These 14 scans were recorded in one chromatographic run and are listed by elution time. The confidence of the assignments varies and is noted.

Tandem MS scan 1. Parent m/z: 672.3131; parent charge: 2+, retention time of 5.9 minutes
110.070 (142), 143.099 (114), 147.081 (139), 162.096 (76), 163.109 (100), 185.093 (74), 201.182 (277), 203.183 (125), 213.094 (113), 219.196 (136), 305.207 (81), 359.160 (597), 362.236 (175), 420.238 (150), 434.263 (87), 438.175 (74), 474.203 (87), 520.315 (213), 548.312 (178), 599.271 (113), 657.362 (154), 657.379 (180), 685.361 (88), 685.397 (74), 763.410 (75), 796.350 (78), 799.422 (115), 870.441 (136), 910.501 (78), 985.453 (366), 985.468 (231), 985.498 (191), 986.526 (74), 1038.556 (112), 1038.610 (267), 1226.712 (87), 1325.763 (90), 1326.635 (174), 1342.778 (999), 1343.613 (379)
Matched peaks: {"y(3)": 359.16, "b(1)": 362.24, "b(2)": 548.31, "b(3)": 685.36, "b(4)": 799.42, "b(5)": 870.44, "b(6)": 985.47, "b(8)^2+": 599.27, "a(2)": 520.32, "a(3)": 657.38, "parent": 1343.61, "imm(H)": 110.07}
ID: (itraq8)-GWHNADPDQ
Estimated confidence: 80%
Lower-ranked matches: none of these [20%]
Neutral mass: 1342.612 Da

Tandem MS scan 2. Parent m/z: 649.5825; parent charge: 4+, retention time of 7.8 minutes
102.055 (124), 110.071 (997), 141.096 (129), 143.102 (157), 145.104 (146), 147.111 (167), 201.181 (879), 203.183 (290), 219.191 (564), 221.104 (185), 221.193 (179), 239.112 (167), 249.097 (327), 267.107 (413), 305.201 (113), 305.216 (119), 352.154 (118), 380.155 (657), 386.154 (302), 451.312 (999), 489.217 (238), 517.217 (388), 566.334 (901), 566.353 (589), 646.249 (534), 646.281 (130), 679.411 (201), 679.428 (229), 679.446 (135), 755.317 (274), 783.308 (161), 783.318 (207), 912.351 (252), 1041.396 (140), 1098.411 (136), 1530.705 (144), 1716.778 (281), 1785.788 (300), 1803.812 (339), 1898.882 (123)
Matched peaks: {"y(1)": 451.31, "y(2)": 566.35, "y(3)": 679.43, "b(3)": 380.16, "b(4)": 517.22, "b(5)": 646.25, "b(6)": 783.32, "b(7)": 912.35, "b(8)": 1041.40, "b(9)": 1098.41, "b(10)": 1530.71, "b(12)": 1716.78, "b(13)": 1803.81, "b(13)-H2O": 1785.79, "b(14)-H2O": 1898.88, "a(3)": 352.15, "a(4)": 489.22, "a(6)": 755.32, "EH-CO internal": 239.11, "EH-H2O internal": 249.10, "EH internal": 267.11, "imm(E)": 102.06, "imm(H)": 110.07}
ID: (ac)-AEHHEHEEGK(itraq8)GESLLDK(itraq8)
Estimated confidence: 99%
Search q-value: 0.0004
Neutral mass: 2594.301 Da
Residues whose order the peaks leave open: A1-H3, G11-E12

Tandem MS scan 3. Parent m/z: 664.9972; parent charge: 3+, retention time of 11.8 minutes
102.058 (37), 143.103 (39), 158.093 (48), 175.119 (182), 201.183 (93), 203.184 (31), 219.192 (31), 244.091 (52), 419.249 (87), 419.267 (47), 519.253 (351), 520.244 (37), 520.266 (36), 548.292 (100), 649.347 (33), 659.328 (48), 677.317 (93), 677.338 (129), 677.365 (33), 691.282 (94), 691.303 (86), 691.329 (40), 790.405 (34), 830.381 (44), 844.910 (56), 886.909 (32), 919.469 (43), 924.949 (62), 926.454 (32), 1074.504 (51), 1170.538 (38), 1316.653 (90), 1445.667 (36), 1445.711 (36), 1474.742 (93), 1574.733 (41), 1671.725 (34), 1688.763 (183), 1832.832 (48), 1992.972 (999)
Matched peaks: {"y(1)": 175.12, "y(5)": 519.25, "y(7)": 691.30, "y(12)": 1316.65, "y(13)": 1445.71, "y(14)": 1574.73, "b(1)": 419.25, "b(2)": 548.29, "b(3)": 677.34, "b(5)": 919.47, "b(10)": 1474.74, "y(1)-NH3": 158.09, "y(8)-NH3": 830.38, "a(3)": 649.35, "parent-NH3^3+": 659.33}
ID: (itraq8)-NEELENLRGDGTGER
Estimated confidence: 99%
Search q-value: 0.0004
Neutral mass: 1991.970 Da
Residues whose order the peaks leave open: L4-E5, N6-R8, G9-D10, G11-E14

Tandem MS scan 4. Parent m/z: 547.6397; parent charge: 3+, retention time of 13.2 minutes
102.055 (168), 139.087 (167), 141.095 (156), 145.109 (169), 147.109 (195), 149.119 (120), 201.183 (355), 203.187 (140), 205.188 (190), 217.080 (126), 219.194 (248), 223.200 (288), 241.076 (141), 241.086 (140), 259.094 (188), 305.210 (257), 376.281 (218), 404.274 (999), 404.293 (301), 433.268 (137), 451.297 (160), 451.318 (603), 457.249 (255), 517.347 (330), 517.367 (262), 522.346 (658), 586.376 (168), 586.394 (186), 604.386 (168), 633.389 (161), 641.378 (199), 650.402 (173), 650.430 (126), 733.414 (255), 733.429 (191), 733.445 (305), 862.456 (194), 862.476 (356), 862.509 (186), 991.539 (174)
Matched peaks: {"y(1)": 451.32, "y(2)": 522.35, "y(3)": 650.40, "b(1)": 404.27, "b(2)": 517.37, "b(3)": 604.39, "b(4)": 733.45, "b(5)": 862.48, "b(6)": 991.54, "y(3)-NH3": 633.39, "b(3)-H2O": 586.39, "a(1)": 376.28, "SE internal": 217.08, "imm(E)": 102.06, "intact tag": 305.21}
ID: (itraq8)-VLSEEEQAK(itraq8)
Estimated confidence: 99%
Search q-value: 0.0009
Neutral mass: 1639.897 Da
Residues whose order the peaks leave open: none

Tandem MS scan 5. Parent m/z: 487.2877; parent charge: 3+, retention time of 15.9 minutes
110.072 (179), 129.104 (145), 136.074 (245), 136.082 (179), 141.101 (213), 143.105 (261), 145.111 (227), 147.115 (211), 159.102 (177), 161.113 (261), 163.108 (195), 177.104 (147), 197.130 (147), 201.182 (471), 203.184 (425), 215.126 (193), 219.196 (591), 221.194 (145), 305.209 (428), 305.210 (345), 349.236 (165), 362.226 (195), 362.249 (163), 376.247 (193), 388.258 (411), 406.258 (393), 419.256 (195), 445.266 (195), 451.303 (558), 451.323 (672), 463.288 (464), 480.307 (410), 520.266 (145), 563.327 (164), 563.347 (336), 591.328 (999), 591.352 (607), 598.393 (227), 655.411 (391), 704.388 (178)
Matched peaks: {"y(1)": 451.32, "y(2)": 598.39, "y(3)": 655.41, "b(1)": 406.26, "b(2)": 463.29, "b(3)": 591.35, "b(2)-H2O": 445.27, "a(3)": 563.35}
ID: (itraq8)-TGQLTGFK(itraq8)
Estimated confidence: 85%
Lower-ranked matches: none of these [15%]
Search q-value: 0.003
Neutral mass: 1458.841 Da
Residues whose order the peaks leave open: L4-T5

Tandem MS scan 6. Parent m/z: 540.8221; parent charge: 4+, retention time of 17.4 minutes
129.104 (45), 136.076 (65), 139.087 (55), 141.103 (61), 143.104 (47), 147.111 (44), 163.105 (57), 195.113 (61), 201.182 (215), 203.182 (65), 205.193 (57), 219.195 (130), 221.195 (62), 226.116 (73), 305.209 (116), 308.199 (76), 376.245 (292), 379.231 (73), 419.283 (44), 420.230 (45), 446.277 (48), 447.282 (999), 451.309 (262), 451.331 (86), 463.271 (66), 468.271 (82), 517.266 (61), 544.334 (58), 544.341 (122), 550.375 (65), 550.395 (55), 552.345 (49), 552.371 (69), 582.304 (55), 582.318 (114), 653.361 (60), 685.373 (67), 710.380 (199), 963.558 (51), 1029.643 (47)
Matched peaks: {"y(2)": 550.40, "y(7)": 1029.64, "b(1)": 376.25, "b(2)": 447.28, "b(3)": 544.34, "b(7)": 963.56, "APPL internal": 379.23, "intact tag": 305.21}
ID: (itraq8)-AAPPPPQPAPPLATVK(itraq8)
Estimated confidence: 90%
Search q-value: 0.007
Neutral mass: 2159.259 Da
Residues whose order the peaks leave open: P4-Q7, P8-A9, P10-T14, V15-K16

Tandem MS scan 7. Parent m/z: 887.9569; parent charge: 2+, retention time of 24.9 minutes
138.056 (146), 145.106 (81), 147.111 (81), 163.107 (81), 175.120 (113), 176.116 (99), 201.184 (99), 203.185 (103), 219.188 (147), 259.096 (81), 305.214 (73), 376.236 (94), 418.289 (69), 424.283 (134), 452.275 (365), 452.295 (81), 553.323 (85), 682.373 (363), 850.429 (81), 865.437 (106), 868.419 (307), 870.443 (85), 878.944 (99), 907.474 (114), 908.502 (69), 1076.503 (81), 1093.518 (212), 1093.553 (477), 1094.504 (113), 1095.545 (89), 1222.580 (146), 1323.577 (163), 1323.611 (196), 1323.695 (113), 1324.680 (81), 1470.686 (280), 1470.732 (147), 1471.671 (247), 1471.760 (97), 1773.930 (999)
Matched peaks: {"y(1)": 175.12, "y(7)": 868.42, "y(9)": 1093.55, "y(10)": 1222.58, "y(11)": 1323.61, "b(1)": 452.28, "b(2)": 553.32, "b(3)": 682.37, "b(5)": 907.47, "y(7)-H2O": 850.43, "y(9)-NH3": 1076.50, "a(1)": 424.28, "parent-H2O^2+": 878.94}
ID: (itraq8)-FTEPQPQYSAFR
Estimated confidence: 90%
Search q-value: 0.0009
Neutral mass: 1773.899 Da
Residues whose order the peaks leave open: P4-Q5, P6-F11

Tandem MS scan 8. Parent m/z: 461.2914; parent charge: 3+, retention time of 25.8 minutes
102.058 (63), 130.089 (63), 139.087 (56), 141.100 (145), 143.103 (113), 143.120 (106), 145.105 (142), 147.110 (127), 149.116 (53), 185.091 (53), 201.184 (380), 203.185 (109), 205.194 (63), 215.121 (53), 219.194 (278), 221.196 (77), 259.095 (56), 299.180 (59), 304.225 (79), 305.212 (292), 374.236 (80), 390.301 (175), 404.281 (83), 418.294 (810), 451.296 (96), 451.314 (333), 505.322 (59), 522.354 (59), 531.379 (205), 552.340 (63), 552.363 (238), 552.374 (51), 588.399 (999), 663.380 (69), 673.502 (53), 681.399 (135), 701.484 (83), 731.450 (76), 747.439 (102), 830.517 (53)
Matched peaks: {"y(1)": 451.31, "y(2)": 552.36, "y(3)": 681.40, "b(1)": 418.29, "b(2)": 531.38, "b(3)": 588.40, "b(4)": 701.48, "b(5)": 830.52, "a(1)": 390.30, "intact tag": 305.21}
ID: (itraq8)-LLGIETK(itraq8)
Estimated confidence: 90%
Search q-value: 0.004
Neutral mass: 1380.852 Da
Residues whose order the peaks leave open: none

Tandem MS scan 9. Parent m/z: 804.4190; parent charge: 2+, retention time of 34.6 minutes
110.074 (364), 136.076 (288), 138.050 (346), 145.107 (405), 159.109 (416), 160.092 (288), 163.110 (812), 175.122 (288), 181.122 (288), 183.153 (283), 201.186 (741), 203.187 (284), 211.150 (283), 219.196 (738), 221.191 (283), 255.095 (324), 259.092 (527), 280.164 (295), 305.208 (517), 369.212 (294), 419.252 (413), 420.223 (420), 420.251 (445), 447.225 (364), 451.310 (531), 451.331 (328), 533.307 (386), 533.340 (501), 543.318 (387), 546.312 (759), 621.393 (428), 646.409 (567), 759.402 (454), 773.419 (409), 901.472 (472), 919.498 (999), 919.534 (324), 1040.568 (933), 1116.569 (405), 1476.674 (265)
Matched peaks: no ion series assigned
ID: unidentified
Neutral mass: 1606.823 Da

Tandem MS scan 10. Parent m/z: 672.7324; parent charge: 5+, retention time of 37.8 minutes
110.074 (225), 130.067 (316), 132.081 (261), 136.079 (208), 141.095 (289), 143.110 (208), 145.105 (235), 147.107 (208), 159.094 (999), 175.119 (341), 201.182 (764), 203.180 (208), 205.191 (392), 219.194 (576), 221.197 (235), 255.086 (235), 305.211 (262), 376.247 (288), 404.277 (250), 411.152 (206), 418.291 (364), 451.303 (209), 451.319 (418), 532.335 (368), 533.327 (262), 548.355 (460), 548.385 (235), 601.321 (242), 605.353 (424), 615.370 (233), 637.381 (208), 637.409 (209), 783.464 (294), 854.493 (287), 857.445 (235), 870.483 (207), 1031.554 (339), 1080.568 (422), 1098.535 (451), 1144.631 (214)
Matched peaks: no ion series assigned
ID: no reliable match
Neutral mass: 3358.626 Da

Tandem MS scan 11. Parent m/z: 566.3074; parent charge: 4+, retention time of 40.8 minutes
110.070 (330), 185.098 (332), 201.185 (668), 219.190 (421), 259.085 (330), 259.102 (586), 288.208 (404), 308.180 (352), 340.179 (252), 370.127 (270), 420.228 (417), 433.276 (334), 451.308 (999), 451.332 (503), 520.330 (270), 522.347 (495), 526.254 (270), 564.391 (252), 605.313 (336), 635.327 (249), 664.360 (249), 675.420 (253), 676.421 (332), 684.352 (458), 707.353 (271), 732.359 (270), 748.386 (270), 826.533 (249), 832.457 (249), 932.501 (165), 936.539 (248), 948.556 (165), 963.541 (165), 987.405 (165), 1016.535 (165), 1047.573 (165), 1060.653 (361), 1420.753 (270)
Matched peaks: no ion series assigned
ID: no reliable match
Neutral mass: 2261.200 Da

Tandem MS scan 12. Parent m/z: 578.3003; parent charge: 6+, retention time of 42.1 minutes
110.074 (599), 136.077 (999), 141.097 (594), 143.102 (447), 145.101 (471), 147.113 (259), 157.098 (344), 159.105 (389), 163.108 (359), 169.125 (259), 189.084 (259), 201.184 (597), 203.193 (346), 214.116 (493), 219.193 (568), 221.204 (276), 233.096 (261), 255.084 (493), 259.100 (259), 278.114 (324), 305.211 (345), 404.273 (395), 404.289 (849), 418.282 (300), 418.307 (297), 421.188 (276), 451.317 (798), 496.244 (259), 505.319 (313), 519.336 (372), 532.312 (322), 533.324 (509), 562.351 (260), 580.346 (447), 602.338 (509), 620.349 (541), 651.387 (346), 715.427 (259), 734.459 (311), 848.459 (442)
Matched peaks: {"y(1)": 451.32, "y(2)": 580.35, "y(3)": 651.39, "b(1)": 404.29, "b(2)": 533.32, "b(3)": 620.35, "b(5)": 848.46, "y(2)-H2O": 562.35, "b(3)-H2O": 602.34, "b(4)-H2O": 715.43, "a(2)": 505.32, "VGG internal": 214.12, "imm(Y)": 136.08, "intact tag": 305.21}
ID: (itraq8)-VESIDEANYAYNYSVVGGVALPPTAEK(itraq8)
Estimated confidence: 60%
Lower-ranked matches: none of these [40%]
Neutral mass: 3463.758 Da

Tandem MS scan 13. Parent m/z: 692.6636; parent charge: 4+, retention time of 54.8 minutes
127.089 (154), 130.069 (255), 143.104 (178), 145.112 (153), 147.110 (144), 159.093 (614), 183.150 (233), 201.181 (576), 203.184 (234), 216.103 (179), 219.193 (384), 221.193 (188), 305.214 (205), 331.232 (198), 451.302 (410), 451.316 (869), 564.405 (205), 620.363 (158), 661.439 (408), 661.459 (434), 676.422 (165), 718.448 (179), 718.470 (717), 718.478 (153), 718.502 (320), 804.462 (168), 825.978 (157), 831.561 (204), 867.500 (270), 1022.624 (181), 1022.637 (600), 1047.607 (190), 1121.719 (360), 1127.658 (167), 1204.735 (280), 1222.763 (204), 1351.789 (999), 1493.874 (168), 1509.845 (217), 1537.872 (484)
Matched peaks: {"y(1)": 451.32, "y(2)": 564.41, "y(3)": 661.46, "y(3)^2+": 331.23, "y(4)": 718.48, "y(5)": 831.56, "b(4)": 1022.64, "b(5)": 1121.72, "b(6)": 1222.76, "b(7)": 1351.79, "b(8)": 1537.87, "b(9)^2+": 825.98, "b(6)-H2O": 1204.74, "b(10)-H2O^2+": 867.50, "imm(W)": 159.09, "intact tag": 305.21}
ID: (itraq8)-GK(itraq8)LDVTEWLTNALGPLK(itraq8)
Estimated confidence: 99%
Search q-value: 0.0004
Neutral mass: 2766.625 Da
Residues whose order the peaks leave open: G1-D4, T10-A12

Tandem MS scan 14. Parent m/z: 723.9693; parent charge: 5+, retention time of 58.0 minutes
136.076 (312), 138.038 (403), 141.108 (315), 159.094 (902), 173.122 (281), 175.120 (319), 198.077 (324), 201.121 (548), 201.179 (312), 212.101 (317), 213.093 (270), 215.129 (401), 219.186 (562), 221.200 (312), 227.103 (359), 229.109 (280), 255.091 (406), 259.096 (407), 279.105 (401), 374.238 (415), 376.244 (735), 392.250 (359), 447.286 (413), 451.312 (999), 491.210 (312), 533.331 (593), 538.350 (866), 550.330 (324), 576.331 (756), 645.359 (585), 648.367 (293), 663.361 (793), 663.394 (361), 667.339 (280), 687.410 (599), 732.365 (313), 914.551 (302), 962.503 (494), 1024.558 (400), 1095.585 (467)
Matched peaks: {"y(1)": 451.31, "y(2)": 538.35, "b(1)": 376.24, "b(2)": 447.29, "b(3)": 576.33, "b(4)": 663.36, "b(7)": 962.50, "b(4)-H2O": 645.36, "LFDD internal": 491.21, "imm(Y)": 136.08, "imm(W)": 159.09}
ID: (itraq8)-AAESLADPEEYPNLFDDWQVALAVESK(itraq8)
Estimated confidence: 90%
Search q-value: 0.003
Neutral mass: 3614.810 Da
Residues whose order the peaks leave open: L5-D7, P8-E25

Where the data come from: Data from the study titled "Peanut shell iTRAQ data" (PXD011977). Species sampled: Arachis hypogaea. Recorded for this sample: run type: fraction series; material: shell; extract: high-pH reversed-phase peptide fraction; itraq channels: mixed treatment conditions. Proteins were digested with trypsin. The measurements were made on TripleTOF 5600.